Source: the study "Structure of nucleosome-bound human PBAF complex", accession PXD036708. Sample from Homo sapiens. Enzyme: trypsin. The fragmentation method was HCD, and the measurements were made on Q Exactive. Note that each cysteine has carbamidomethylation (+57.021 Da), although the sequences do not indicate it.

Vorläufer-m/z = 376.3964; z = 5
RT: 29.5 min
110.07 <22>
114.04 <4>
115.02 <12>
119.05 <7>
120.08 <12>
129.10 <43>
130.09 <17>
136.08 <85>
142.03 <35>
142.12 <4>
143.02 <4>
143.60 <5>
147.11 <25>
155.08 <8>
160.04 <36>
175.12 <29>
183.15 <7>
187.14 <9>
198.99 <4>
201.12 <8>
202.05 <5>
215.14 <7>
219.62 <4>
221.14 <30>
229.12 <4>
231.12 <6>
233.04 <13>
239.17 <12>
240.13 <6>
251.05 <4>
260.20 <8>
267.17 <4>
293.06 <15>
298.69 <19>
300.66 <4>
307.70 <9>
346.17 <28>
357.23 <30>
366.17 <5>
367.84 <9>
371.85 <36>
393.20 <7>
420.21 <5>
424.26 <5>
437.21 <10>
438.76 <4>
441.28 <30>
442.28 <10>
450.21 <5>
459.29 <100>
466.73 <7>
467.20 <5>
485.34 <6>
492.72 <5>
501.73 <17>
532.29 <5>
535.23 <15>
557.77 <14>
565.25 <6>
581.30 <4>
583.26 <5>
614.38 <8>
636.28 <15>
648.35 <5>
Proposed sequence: SDKHLYEEYVEKPLK
Chance of being right: 0.99
Not ruled out: none in contention
Mods: none
Calculated monoisotopic mass: 1876.9571 Da
Intensity explained: 35%
Bond coverage: 8 of 14
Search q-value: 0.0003
Observed mass: 1876.946 Da
Residues whose order the peaks leave open: S1-L5, Y6-E7, K12-P13
Marked peaks: imm. H = 110.07, y1-H2O = 129.10, y1-NH3 = 130.09, imm. Y = 136.08, y1 = 147.11, y2 = 260.20, y5-H2O²⁺ = 298.69, y5²⁺ = 307.70, y6²⁺ = 357.23, b7²⁺ = 437.21, y7²⁺ = 438.76, b4-H2O = 450.21, y4 = 485.34, b8-H2O²⁺ = 492.72, b8²⁺ = 501.73, b5 = 581.30, b9²⁺ = 583.26, y5 = 614.38